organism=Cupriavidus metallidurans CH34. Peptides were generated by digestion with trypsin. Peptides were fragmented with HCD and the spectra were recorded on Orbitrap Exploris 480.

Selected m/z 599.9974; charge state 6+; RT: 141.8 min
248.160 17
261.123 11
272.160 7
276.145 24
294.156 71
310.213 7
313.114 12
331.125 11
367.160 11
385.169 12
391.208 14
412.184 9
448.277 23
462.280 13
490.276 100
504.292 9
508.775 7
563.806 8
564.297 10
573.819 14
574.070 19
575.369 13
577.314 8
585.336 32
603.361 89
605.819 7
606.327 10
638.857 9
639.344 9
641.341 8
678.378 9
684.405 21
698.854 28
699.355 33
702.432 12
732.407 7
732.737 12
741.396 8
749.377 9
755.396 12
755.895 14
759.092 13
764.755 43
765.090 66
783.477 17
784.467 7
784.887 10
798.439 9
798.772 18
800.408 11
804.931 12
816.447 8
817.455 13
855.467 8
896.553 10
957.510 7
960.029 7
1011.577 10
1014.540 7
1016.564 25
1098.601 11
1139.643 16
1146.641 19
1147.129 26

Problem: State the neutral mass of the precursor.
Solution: Neutral mass: 3593.941 Da; formula: (m/z − 1.00728) × 6.

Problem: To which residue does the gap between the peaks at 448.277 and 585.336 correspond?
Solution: The spacing of 137.059 matches histidine (H), whose residue mass is 137.059.

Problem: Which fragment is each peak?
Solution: y2 = 248.160 | int PY = 261.123 | int TVA = 272.160 | b3-H2O = 276.145 | b3 = 294.156 | int PVI = 310.213 | int DNT-H2O = 313.114 | int DNT = 331.125 | b4 = 391.208 | y4 = 448.277 | a5 = 462.280 | b5 = 490.276 | a6 = 575.369 | y5 = 585.336 | b6 = 603.361 | y12^2 = 638.857 | y6 = 684.405 | b7 = 702.432 | y19^3 = 732.407 | y19^3 M+1 = 732.737 | y20^3 = 764.755 | y20^3 M+1 = 765.090 | y7 = 783.477 | y21^3 = 798.439 | y21^3 M+1 = 798.772 | b8 = 817.455 | y8 = 896.553 | y17^2 = 960.029 | y9 = 1011.577 | b10-H2O = 1014.540 | y18^2 = 1016.564 | y11 = 1139.643 | y20^2 = 1146.641

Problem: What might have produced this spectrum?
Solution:
1. HGVPVIVDNTVATPYLLRPFEHGADIVVHSLTK (0.99)

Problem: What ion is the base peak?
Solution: Peak m/z 490.276 -> b5: the first 5 residues (HGVPV), charge 1+.

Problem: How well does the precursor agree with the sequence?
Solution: Computed m/z 599.9966, giving +1.4 ppm error.